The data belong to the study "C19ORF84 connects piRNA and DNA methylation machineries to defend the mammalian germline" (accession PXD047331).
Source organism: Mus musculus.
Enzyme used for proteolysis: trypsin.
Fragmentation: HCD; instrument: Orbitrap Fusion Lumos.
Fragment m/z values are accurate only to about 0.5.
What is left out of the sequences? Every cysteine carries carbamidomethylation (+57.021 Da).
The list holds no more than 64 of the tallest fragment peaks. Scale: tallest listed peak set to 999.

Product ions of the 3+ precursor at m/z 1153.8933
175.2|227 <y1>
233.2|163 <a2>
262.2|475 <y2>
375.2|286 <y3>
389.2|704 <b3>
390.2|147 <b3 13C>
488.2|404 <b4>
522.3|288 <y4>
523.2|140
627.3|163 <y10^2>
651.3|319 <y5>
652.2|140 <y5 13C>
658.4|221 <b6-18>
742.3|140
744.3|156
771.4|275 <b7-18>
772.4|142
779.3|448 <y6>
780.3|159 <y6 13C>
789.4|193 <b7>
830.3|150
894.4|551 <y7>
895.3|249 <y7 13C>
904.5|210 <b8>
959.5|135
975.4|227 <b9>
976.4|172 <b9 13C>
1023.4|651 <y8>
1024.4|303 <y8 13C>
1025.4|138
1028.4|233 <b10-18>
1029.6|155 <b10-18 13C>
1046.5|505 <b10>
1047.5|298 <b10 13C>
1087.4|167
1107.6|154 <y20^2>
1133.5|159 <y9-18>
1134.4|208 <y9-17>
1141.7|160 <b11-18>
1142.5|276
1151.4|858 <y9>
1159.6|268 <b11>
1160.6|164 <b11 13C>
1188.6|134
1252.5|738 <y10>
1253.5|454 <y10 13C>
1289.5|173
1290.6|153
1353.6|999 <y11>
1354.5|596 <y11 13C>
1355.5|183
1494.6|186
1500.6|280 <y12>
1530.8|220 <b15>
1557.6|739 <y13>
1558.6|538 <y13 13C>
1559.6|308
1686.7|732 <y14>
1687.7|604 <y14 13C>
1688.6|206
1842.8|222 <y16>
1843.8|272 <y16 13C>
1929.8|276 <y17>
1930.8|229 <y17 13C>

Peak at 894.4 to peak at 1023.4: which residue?
They sit 129.0 apart, and that matches glutamate (E) (residue mass 129.0).

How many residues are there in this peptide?
Peptide length = 32 residues.

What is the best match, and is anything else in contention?
1. LFQVSTLDAALSGNLSGVEGFTTQEDQEM[Oxidation]LSR (confidence 0.99)